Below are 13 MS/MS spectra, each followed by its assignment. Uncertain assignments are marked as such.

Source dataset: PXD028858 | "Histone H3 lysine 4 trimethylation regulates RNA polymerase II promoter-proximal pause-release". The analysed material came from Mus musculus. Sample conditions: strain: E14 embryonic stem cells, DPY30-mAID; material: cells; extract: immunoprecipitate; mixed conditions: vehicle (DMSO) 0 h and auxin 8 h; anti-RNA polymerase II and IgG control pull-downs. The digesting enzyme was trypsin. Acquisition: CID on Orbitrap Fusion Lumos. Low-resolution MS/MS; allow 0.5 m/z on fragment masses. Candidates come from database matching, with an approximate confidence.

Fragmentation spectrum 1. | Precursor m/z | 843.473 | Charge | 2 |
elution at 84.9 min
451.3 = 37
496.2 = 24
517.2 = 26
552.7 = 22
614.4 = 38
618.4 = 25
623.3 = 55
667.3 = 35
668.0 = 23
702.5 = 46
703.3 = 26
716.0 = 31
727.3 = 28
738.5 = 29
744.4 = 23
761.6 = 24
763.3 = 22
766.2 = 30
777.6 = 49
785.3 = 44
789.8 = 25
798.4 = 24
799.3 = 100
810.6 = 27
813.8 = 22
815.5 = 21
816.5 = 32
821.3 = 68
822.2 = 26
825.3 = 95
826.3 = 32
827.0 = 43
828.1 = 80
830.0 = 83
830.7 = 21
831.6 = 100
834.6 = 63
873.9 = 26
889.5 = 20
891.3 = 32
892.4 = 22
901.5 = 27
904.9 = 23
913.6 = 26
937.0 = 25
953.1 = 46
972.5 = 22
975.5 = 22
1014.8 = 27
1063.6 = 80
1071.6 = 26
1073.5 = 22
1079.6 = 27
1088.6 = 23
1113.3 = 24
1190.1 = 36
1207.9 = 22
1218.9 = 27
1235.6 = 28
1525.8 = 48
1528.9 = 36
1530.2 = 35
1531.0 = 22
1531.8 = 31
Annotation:
- 451.3: y1
- 623.3: y3
- 738.5: y4
- 785.3: b4
- 834.6: precursor-H2O++
- 901.5: y5
- 1063.6: b6
- 1071.6: y7
- 1218.9: y8
- 1235.6: b8
Sequence: [+304.2071]-YFGIYDTAK[+304.2071], probability 90%
PTMs: a TMTpro tag on the N-terminus and a TMTpro tag on K9 | Cleavages seen: 6 of 8 | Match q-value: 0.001 | Protein: ADP/ATP translocase 2 (Slc25a5, P51881)

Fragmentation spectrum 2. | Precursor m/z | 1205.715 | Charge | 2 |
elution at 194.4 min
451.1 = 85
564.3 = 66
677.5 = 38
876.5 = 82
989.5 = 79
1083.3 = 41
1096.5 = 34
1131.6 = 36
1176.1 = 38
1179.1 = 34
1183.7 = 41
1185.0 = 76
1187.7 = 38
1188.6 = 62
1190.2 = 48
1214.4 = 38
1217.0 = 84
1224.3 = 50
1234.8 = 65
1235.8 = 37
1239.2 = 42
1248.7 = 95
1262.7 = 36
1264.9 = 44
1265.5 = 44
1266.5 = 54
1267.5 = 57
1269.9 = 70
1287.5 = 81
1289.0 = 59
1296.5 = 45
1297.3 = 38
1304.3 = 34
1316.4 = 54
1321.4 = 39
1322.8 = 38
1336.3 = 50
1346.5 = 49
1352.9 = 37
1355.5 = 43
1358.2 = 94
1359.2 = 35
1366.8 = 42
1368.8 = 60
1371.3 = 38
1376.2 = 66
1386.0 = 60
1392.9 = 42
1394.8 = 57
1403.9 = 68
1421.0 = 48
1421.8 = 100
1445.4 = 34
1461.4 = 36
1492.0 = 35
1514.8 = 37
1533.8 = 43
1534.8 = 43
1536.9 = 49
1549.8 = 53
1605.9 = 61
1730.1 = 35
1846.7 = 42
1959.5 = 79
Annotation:
- 451.1: y1
- 564.3: y2
- 677.5: y3
- 876.5: y5
- 989.5: y6
- 1321.4: b10
- 1533.8: b12
- 1534.8: b12 M+1
Sequence: [+304.2071]-TGLSSEQTVNVLAQILK[+304.2071] with an M+1 precursor, probability 20% or [+304.2071]-TGLSSEQTVN[+0.9840]VLAQILK[+304.2071], probability 20%

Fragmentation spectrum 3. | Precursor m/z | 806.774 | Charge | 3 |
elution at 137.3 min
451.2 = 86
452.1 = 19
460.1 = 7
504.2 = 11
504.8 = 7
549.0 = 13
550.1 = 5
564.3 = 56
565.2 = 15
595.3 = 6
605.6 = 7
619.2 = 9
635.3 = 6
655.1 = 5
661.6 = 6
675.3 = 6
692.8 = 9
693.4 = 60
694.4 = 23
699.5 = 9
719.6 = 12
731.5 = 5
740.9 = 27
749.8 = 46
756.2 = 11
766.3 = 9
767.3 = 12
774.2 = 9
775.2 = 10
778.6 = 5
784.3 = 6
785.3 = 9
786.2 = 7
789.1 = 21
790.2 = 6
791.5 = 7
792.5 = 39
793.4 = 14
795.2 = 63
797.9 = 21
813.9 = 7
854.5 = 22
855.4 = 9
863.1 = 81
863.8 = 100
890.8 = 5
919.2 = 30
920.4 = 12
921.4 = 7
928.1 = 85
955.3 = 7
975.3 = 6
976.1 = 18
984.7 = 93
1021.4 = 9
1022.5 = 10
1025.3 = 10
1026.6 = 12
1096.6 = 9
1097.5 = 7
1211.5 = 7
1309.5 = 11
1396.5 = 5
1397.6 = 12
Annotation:
- 451.2: y1
- 452.1: y1 M+1
- 504.2: b2-NH3
- 564.3: y2
- 565.2: y2 M+1
- 635.3: b10++
- 661.6: y9++
- 675.3: y3-H2O
- 693.4: y3
- 694.4: y3 M+1
- 699.5: b11++
- 740.9: b12-H2O++
- 749.8: b12++
- 767.3: b4
- 792.5: y4
- 793.4: y4 M+1
- 813.9: b13++
- 854.5: b5 or b14-H2O++
- 863.8: b14++
- 919.2: b15-H2O++
- 928.1: b15++
- 955.3: b6
- 984.7: b16++
- 1021.4: y6
- 1026.6: b7
- 1397.6: b11
Sequence: [+304.2071]-SQ[+0.9840]VFSTAADGQTQVEIK[+304.2071], probability 85%
PTMs: a TMTpro tag on the N-terminus, deamidation on Q2 and a TMTpro tag on K17 | Cleavages seen: 11 of 16 | Protein: Stress-70 protein, mitochondrial (Hspa9, P38647)

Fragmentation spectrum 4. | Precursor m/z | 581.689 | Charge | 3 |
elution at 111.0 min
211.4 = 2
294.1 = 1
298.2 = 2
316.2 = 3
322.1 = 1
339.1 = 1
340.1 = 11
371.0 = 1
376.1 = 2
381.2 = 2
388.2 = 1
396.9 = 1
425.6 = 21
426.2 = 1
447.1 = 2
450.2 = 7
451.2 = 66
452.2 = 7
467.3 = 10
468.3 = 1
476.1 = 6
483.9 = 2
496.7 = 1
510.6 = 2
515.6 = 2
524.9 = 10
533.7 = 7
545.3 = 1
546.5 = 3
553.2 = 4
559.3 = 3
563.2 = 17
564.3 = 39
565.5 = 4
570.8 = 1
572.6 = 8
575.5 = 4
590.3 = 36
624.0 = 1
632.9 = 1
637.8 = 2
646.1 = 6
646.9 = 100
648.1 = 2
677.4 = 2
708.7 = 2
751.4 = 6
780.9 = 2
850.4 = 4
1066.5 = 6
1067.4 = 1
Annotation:
- 425.6: b5++
- 451.2: y1
- 467.3: b6-H2O++
- 476.1: b6++
- 524.9: b7-H2O++
- 533.7: b7++
- 563.2: b2-H2O
- 564.3: y2
- 565.5: y2 M+1
- 590.3: b8++
- 646.9: b9++
- 751.4: b4
- 850.4: b5
- 1066.5: b7
- 1067.4: b7 M+1
Sequence: [+304.2071]-FEGIVTDLIK[+304.2071], probability 99%
PTMs: a TMTpro tag on the N-terminus and a TMTpro tag on K10 | Cleavages seen: 6 of 9 | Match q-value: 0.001 | Protein: Stress-70 protein, mitochondrial (Hspa9, P38647)

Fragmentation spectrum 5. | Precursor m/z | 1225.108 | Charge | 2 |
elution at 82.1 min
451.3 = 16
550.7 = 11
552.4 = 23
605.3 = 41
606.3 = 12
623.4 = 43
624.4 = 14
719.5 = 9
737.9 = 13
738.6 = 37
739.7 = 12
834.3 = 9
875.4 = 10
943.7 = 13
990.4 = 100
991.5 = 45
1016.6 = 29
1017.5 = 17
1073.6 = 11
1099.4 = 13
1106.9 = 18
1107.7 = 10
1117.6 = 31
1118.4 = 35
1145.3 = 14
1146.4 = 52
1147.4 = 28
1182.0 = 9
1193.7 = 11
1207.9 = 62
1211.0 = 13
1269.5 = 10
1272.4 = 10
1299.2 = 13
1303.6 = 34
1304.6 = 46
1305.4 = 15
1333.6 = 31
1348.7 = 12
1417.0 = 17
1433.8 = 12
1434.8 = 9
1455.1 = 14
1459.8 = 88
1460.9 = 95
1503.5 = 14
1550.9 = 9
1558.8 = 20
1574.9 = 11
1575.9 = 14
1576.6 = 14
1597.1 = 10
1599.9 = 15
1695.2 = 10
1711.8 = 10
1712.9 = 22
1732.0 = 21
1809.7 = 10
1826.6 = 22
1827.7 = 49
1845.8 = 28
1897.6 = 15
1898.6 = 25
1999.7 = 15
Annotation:
- 451.3: y1
- 552.4: y2
- 605.3: b3
- 606.3: b3 M+1
- 623.4: y3
- 624.4: y3 M+1
- 738.6: y4
- 739.7: y4 M+1
- 875.4: b6
- 990.4: b7
- 991.5: b7 M+1
- 1016.6: y6
- 1017.5: y6 M+1
- 1117.6: y7
- 1146.4: b9
- 1147.4: b9 M+1
- 1303.6: y8
- 1433.8: b11
- 1434.8: b11 M+1
- 1459.8: y10
- 1460.9: y10 M+1
- 1711.8: b13
- 1712.9: y13-H2O
- 1809.7: b14-NH3
Sequence: [+304.2071]-ANDNGVDGVWTYDDATK[+304.2071], probability 99%
PTMs: a TMTpro tag on the N-terminus and a TMTpro tag on K17 | Cleavages seen: 10 of 16 | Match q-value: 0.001 | Protein: Immunoglobulin G-binding protein G (spg, P06654)

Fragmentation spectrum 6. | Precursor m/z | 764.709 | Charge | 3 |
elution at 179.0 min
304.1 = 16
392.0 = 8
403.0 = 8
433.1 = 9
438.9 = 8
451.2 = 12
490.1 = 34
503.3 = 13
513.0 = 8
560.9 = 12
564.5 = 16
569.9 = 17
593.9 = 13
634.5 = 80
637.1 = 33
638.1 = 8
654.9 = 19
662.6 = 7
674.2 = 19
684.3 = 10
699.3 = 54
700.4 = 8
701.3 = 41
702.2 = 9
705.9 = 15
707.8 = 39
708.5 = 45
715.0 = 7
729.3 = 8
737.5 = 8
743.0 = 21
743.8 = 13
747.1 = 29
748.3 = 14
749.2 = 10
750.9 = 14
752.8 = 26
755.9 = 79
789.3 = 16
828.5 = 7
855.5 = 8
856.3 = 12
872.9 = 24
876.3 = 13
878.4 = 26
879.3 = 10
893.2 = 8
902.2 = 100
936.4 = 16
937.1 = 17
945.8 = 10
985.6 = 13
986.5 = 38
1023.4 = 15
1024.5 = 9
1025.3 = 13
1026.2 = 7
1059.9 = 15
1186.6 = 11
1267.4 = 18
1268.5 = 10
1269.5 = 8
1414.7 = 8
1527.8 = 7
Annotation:
- 304.1: y2
- 403.0: y3
- 433.1: b1
- 490.1: y4
- 513.0: y8++
- 634.5: b8++
- 637.1: y5
- 638.1: y5 M+1
- 674.2: b3
- 707.8: b9++
- 708.5: y11++
- 747.1: y6-H2O
- 748.3: y6-H2O M+1
- 752.8: y12++
- 789.3: b4
- 828.5: b11++
- 876.3: b5
- 878.4: y7
- 879.3: y7 M+1
- 902.2: b12++
- 936.4: b13-H2O++
- 945.8: b13++
- 1023.4: b6
- 1024.5: b6 M+1
- 1025.3: y8
- 1026.2: y8 M+1
- 1059.9: b15++
- 1267.4: b8
- 1268.5: b8 M+1
- 1269.5: y10
- 1414.7: b9
- 1527.8: b10
Sequence: [+304.2071]-QQLDSFDEFIQM[+15.9949]SVQ[+0.9840]R, probability 98%
PTMs: a TMTpro tag on the N-terminus, oxidation on M12 and deamidation on Q15 | Cleavages seen: 13 of 15 | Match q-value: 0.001 | Protein: DNA-directed RNA polymerase II subunit RPB2 (Polr2b, Q8CFI7)

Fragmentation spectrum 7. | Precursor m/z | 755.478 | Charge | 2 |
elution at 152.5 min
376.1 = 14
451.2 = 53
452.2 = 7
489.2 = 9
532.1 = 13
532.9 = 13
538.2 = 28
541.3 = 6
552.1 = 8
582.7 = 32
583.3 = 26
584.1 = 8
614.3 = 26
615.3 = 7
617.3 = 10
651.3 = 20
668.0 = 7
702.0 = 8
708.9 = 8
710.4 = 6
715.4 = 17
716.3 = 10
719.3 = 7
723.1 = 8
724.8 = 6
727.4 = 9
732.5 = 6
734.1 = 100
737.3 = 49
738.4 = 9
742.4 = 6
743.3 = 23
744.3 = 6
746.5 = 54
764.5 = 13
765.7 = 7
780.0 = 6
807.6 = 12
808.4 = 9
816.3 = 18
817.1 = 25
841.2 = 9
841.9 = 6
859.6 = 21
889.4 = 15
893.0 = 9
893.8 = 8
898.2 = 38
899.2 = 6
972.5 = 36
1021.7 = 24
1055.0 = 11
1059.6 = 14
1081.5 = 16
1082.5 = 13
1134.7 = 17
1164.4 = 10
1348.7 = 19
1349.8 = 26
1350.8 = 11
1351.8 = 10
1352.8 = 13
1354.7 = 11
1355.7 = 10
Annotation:
- 376.1: b1
- 451.2: y1
- 452.2: y1 M+1
- 489.2: b2
- 538.2: y2
- 617.3: b3
- 651.3: y3
- 746.5: precursor-H2O++
- 764.5: y4
- 859.6: b5
- 972.5: b6
- 1021.7: y6
- 1059.6: b7
- 1134.7: y7
Sequence: [+304.2071]-ALQELLSK[+304.2071], probability 99%
PTMs: a TMTpro tag on the N-terminus and a TMTpro tag on K8 | Cleavages seen: 7 of 7 | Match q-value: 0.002 | Protein: Small ribosomal subunit protein eS25 (Rps25, P62852)

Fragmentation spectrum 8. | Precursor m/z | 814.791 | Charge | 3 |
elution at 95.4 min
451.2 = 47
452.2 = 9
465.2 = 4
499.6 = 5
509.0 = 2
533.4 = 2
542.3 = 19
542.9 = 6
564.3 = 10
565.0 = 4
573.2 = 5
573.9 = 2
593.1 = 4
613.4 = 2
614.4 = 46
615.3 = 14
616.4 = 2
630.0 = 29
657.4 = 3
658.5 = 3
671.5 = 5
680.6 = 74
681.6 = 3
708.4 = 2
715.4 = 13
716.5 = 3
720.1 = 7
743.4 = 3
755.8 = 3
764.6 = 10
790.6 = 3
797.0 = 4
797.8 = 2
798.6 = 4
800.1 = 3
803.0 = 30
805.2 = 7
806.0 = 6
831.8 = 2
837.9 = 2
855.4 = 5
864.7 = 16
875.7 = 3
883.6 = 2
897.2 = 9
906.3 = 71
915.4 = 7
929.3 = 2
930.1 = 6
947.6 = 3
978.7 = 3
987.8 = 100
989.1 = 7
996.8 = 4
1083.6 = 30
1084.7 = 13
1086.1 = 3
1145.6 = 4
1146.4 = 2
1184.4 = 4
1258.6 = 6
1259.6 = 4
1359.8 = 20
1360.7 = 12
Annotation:
- 451.2: y1
- 452.2: y1 M+1
- 542.3: y7++
- 564.3: b8-H2O++
- 573.2: b8++
- 614.4: y2
- 615.3: y2 M+1
- 630.0: b9++
- 680.6: b10++
- 715.4: y3
- 716.5: y3 M+1
- 743.4: b4
- 764.6: b12++
- 864.7: b14++
- 987.8: b16-H2O++
- 1083.6: y7
- 1084.7: y7 M+1
- 1145.6: b8
- 1258.6: b9
- 1259.6: b9 M+1
- 1359.8: b10
- 1360.7: b10 M+1
Sequence: [+304.2071]-PEVIDASELTPAVTTYK[+304.2071], probability 99%
PTMs: a TMTpro tag on the N-terminus and a TMTpro tag on K17 | Cleavages seen: 8 of 16 | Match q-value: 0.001 | Protein: Immunoglobulin G-binding protein G (spg, P06654)

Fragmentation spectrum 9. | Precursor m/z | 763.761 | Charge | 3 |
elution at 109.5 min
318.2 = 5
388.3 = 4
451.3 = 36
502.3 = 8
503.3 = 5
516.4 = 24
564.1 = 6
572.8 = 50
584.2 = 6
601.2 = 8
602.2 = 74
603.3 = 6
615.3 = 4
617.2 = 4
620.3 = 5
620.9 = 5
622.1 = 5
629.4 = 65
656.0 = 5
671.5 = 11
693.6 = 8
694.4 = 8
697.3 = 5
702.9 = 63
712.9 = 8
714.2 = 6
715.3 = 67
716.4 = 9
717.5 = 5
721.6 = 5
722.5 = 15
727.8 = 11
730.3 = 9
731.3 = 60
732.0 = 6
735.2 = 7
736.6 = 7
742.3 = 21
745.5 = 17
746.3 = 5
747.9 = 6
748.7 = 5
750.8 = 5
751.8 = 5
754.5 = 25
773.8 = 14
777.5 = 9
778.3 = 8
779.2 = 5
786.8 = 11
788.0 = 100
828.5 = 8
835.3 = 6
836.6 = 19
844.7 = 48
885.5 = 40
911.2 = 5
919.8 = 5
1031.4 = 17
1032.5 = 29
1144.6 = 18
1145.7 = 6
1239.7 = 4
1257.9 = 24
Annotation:
- 451.3: y1
- 503.3: b2
- 516.4: b7++
- 572.8: b8++
- 602.2: y2
- 603.3: y2 M+1
- 620.3: b9-H2O++
- 629.4: b9++
- 697.3: y3-H2O
- 702.9: b10++
- 715.3: y3
- 716.4: y3 M+1
- 722.5: b11-H2O++
- 731.3: b11++ or b4
- 788.0: b12++
- 828.5: y4
- 844.7: b13++ or y12++
- 885.5: y5
- 1031.4: b7
- 1032.5: y6
- 1144.6: b8
- 1239.7: b9-H2O
Sequence: [+304.2071]-VVVENGELIM[+15.9949]GILC[+47.9847]K[+304.2071], probability 40%

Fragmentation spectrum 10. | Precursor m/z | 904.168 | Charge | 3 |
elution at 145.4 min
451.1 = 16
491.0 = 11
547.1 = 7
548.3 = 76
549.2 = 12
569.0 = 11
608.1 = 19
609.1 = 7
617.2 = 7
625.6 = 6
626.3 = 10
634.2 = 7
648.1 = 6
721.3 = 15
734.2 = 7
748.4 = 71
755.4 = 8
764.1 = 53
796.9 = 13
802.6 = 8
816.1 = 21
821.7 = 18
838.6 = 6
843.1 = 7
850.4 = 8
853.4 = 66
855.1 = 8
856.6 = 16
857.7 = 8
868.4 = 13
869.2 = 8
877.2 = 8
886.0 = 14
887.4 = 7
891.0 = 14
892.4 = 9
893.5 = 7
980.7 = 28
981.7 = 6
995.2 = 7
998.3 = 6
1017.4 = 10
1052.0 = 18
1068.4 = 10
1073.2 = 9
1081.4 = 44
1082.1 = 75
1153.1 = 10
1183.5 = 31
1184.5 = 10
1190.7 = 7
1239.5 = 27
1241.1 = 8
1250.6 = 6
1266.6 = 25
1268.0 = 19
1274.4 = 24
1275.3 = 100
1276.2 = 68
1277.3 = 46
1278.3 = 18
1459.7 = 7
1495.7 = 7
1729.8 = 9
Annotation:
- 451.1: y1
- 491.0: y3++
- 548.3: y2
- 549.2: y2 M+1
- 569.0: y5++
- 608.1: b3
- 609.1: b3 M+1
- 721.3: b4
- 764.1: y8++
- 816.1: b12++
- 821.7: y9++
- 850.4: b5-H2O
- 856.6: b13-H2O++ or y10++
- 868.4: b5
- 869.2: b5 M+1
- 980.7: y3
- 981.7: y3 M+1
- 995.2: y12++
- 1052.0: y13++
- 1068.4: b7
- 1081.4: b14++
- 1183.5: b8
- 1184.5: b8 M+1
- 1250.6: y6
- 1459.7: b10
- 1729.8: b13
Sequence: [+304.2071]-TSDIFEADFENGVK[+304.2071]PK[+304.2071] with an M+1 precursor, probability 98%
PTMs: a TMTpro tag on the N-terminus, a TMTpro tag on K14 and a TMTpro tag on K16 | Cleavages seen: 11 of 15 | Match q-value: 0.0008 | Protein: Unconventional prefoldin RPB5 interactor (Uri1, Q3TLD5)

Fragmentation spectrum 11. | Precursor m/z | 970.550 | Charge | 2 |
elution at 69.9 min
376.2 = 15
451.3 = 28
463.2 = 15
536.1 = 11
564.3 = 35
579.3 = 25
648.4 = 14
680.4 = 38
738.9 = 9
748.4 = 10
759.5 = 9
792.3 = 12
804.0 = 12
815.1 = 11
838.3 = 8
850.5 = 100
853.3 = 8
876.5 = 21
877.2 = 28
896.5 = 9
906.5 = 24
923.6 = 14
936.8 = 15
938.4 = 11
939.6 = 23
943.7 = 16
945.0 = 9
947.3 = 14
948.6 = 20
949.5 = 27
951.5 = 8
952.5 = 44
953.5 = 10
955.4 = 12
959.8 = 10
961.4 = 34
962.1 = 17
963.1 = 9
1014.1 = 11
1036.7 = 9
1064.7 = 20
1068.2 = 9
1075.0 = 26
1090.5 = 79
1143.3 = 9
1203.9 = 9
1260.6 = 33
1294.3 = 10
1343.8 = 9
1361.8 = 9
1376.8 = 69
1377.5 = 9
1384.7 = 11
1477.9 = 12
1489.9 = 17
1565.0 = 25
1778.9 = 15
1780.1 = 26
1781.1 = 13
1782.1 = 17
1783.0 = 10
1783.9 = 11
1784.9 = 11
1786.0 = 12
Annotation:
- 376.2: b1
- 451.3: y1
- 463.2: b2
- 564.3: b3
- 579.3: y3
- 680.4: y4
- 748.4: b5
- 850.5: y6
- 876.5: b6
- 961.4: precursor-H2O++
- 1090.5: b8
- 1260.6: b10
- 1361.8: b11
- 1376.8: y11
- 1477.9: y12
Sequence: [+304.2071]-ASTPSQVN[+0.9840]GITGAK[+304.2071], probability 99%
PTMs: a TMTpro tag on the N-terminus, deamidation on N8 and a TMTpro tag on K14 | Cleavages seen: 9 of 13 | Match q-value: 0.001 | Protein: Myb-binding protein 1A (Mybbp1a, Q7TPV4)

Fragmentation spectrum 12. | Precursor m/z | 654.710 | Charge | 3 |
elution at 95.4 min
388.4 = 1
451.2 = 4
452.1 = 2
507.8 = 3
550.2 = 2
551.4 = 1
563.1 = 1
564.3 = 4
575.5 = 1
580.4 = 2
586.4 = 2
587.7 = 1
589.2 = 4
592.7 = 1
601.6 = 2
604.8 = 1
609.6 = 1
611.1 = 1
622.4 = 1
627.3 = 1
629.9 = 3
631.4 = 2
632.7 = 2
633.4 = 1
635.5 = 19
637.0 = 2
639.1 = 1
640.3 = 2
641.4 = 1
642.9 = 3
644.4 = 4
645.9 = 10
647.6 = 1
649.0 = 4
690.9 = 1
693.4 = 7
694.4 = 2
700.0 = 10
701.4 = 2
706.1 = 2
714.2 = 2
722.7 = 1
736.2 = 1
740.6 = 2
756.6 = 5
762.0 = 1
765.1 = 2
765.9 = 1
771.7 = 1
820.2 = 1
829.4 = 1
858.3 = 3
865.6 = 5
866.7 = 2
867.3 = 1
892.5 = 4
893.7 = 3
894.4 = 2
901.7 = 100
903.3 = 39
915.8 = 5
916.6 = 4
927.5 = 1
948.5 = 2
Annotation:
- 451.2: y1
- 507.8: y6++
- 635.5: b9++
- 693.4: y3
- 694.4: y3 M+1
- 700.0: b10++
- 948.5: b6
Sequence: [+304.2071]-VQFGVLSPDELK[+304.2071] and a sodium ion in place of a proton (+21.982 Da), position not fixed by the fragments, probability 40%

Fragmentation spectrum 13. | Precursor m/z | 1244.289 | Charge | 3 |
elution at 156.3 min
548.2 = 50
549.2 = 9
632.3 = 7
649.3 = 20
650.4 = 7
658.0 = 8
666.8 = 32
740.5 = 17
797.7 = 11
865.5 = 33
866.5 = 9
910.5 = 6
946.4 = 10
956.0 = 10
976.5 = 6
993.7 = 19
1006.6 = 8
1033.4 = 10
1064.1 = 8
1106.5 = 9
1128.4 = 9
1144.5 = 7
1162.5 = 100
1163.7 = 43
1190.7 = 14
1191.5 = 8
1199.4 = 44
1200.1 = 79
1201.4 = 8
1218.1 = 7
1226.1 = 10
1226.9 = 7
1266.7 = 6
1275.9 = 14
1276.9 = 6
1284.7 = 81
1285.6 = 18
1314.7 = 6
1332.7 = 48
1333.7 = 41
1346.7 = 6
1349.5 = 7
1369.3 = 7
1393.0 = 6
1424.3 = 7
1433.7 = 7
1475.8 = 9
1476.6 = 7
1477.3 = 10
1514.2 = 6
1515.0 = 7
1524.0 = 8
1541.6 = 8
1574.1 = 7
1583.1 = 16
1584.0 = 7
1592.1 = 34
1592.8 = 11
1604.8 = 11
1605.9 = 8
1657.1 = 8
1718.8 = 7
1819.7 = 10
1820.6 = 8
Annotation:
- 548.2: y2
- 549.2: y2 M+1
- 649.3: y3
- 650.4: y3 M+1
- 666.8: y9++
- 740.5: y10++
- 797.7: y11++
- 865.5: y5
- 866.5: y5 M+1
- 910.5: b14++
- 946.4: b6
- 956.0: y14++
- 976.5: y6-NH3
- 993.7: y6
- 1006.6: y15++
- 1033.4: b7
- 1106.5: y7
- 1128.4: y17++
- 1144.5: b8-H2O
- 1162.5: b8
- 1190.7: b19-H2O++
- 1199.4: b19++
- 1284.7: y20++
- 1314.7: y9-H2O
- 1332.7: y9
- 1333.7: y9 M+1
- 1346.7: b10
- 1349.5: y21++
- 1369.3: b22++
- 1424.3: b23-H2O++
- 1475.8: b11
- 1514.2: y24++
- 1583.1: b26-H2O++ or b26-NH3++
- 1592.1: b26++
- 1604.8: b12
- 1605.9: b12 M+1
- 1657.1: y27++
- 1718.8: b13
- 1819.7: b14
- 1820.6: b14 M+1
Sequence: [+304.2071]-ITIADQSEPSEENTSTENFPELQSETPK[+304.2071] with an M+1 precursor, probability 95%
PTMs: a TMTpro tag on the N-terminus and a TMTpro tag on K28 | Cleavages seen: 18 of 27 | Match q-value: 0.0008 | Protein: DNA-directed RNA polymerase II subunit GRINL1A (Polr2m, Q6P6I6)